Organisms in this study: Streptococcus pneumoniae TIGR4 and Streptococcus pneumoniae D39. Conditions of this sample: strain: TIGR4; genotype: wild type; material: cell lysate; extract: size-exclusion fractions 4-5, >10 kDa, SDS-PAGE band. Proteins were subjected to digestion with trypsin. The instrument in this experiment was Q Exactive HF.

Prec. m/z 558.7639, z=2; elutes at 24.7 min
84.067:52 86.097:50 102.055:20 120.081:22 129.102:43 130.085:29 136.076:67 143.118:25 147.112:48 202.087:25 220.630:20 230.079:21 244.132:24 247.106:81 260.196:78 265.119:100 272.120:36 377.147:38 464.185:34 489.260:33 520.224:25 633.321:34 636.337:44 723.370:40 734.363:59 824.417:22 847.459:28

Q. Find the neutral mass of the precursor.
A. 1115.513 Da, i.e. (m/z − 1.00728) × 2.

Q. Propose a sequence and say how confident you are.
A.
#1 EYTSFNDIK [almost certain, 99%]

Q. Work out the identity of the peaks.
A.
147.112 y1
260.196 y2
489.260 y4
636.337 y5
723.370 y6
824.417 y7
129.102 y1-18
130.085 y1-17
102.055 a1
265.119 a2
230.079 internal ND
377.147 internal FND
86.097 L/I immonium
120.081 F immonium
136.076 Y immonium

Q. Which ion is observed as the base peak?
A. You are looking at a2 at m/z 265.119, which corresponds to the first 2 residues (EY), charge 1+, minus CO.

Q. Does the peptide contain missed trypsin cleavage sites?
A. There are none.